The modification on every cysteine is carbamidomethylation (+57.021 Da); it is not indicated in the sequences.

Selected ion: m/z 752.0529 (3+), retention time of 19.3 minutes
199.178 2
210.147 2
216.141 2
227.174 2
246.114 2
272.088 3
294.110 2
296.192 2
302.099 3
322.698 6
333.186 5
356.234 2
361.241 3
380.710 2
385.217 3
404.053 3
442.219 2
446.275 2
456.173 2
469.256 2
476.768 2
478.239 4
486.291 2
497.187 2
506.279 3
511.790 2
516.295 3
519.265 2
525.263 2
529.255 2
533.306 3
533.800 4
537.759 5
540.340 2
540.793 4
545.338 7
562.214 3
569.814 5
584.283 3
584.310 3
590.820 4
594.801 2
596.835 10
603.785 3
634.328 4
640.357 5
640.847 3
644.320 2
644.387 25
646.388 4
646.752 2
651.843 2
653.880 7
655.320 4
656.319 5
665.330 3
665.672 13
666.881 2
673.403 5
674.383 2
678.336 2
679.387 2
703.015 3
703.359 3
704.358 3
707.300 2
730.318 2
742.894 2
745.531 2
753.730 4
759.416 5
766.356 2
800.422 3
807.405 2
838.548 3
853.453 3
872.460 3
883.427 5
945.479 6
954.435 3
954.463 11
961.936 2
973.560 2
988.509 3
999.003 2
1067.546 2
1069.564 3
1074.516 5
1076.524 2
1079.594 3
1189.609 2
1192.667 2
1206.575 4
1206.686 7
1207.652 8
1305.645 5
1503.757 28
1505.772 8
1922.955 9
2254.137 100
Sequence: FIAHDADLALLEADDPRPFK (0.99)
Mods: none | Chemical formula: C103H156N26O31 | Calculated mass: 2253.1430 Da | Share of listed intensity explained: 42% | Cleavages seen: 11 of 19 | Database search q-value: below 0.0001 | Protein's organism: Akkermansia muciniphila | Residues the ladder does not order: F1-A3, D7-L8, A13-D14, P16-K20
Ions assigned: 302.099 [int(DAD)] | 322.698 [y5^2] | 442.219 [b8^2] | 469.256 [b4] | 529.255 [y9-17^2] | 537.759 [y9^2] | 584.283 [b5] | 590.820 [b11^2] | 644.387 [y5] | 655.320 [b6] | 759.416 [y6] | 800.422 [y14^2] | 883.427 [b8] | 945.479 [y8] | 954.463 [b9] | 988.509 [y18-18^2] | 1067.546 [b10] | 1074.516 [y9] | 1922.955 [y17] | 2254.137 [p]

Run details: Sampled organism(s): Akkermansia muciniphila ATCC BAA-835. The sample: strain: ATCC BAA-835; treatment: monoculture; medium: BHI base medium; material: cell pellet; time: 24 h. Protein cleavage by trypsin. Spectra from timsTOF Pro.